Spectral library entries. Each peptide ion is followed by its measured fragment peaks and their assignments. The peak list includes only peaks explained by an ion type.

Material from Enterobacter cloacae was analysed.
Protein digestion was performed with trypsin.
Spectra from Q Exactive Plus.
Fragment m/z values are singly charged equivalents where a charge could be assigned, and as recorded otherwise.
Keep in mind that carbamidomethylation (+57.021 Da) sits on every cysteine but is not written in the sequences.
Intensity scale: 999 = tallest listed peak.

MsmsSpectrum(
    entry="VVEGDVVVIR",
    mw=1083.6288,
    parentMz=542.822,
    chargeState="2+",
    masses=[886.501, 757.461, 585.411, 486.343, 387.272, 286.141, 199.145, 175.120, 171.150, 86.097],
    heights=[999, 410, 203, 138, 108, 127, 310, 300, 820, 798],
    annotation=["y8", "y7", "y5", "y4", "y3", "internal VEG", "b2", "y1", "a2", "imm L/I"]
)
Match confidence: very high

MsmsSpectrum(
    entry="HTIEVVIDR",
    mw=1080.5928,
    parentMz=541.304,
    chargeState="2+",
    masses=[1081.605, 944.543, 843.496, 730.411, 601.369, 502.300, 273.118, 239.114, 221.104, 211.120, 175.119, 110.072, 86.097, 84.045],
    heights=[289, 416, 442, 209, 104, 60, 30, 283, 41, 60, 360, 999, 485, 35],
    annotation=["prec", "y8", "y7", "y6", "y5", "y4", "y2-NH3", "b2", "b2-H2O", "a2", "y1", "imm H", "imm L/I", "imm E-H2O"]
)
Match confidence: very high

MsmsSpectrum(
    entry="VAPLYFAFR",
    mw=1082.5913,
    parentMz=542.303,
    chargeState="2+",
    masses=[984.534, 913.495, 816.441, 703.357, 540.294, 523.269, 393.225, 376.200, 374.208, 322.187, 305.161, 282.182, 268.166, 211.144, 183.150, 175.119, 171.113, 169.097, 143.118, 141.102, 136.076, 120.081, 86.097],
    heights=[21, 682, 421, 999, 279, 10, 89, 15, 59, 23, 22, 11, 18, 302, 513, 70, 104, 19, 179, 17, 27, 31, 102],
    annotation=["y8", "y7", "y6", "y5", "y4", "y4-NH3", "y3", "y3-NH3", "internal PLY", "y2", "y2-NH3", "internal APL", "b3", "internal PL", "internal PL-CO", "y1", "b2", "internal AP", "a2", "internal AP-CO", "imm Y", "imm F", "imm L/I"]
)
Match confidence: very high